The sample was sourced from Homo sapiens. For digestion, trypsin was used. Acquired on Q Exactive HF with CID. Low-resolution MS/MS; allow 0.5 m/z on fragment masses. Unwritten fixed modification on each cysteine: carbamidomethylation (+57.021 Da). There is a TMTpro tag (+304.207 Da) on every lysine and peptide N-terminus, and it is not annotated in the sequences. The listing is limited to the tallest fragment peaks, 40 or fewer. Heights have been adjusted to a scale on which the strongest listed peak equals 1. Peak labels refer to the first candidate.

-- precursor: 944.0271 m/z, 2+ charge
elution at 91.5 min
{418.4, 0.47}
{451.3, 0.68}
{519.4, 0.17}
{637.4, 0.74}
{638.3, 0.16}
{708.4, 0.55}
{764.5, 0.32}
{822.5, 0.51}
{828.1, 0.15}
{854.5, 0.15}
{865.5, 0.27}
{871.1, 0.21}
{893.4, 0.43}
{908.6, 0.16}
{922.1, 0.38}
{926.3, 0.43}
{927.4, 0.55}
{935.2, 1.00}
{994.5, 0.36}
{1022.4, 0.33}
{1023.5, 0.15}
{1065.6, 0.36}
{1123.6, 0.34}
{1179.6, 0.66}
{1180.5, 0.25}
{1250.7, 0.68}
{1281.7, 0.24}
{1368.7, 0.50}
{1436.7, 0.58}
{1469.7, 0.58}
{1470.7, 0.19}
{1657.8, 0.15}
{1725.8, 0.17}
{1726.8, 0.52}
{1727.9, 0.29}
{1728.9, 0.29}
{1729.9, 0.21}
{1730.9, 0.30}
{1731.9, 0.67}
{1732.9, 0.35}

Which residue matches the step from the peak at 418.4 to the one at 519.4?
The gap amounts to 101.0; the matching residue is threonine (T) at residue mass 101.0.

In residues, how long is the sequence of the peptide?
12 residues.

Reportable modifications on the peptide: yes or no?
No modification to report.

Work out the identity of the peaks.
418.4 b1, 451.3 y1, 519.4 b2, 637.4 y2, 638.3 y2 isotope, 708.4 y3, 764.5 b5, 822.5 y4, 865.5 b6, 893.4 y5, 935.2 p-H2O^2, 994.5 b7, 1022.4 y6, 1023.5 y6 isotope, 1065.6 b8, 1123.6 y7, 1179.6 b9, 1180.5 b9 isotope, 1250.7 b10, 1281.7 y9, 1368.7 y10, 1436.7 b11, 1469.7 y11, 1470.7 y11 isotope

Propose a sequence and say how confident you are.
LTSGTTEANAWK
Chance of being right: 99%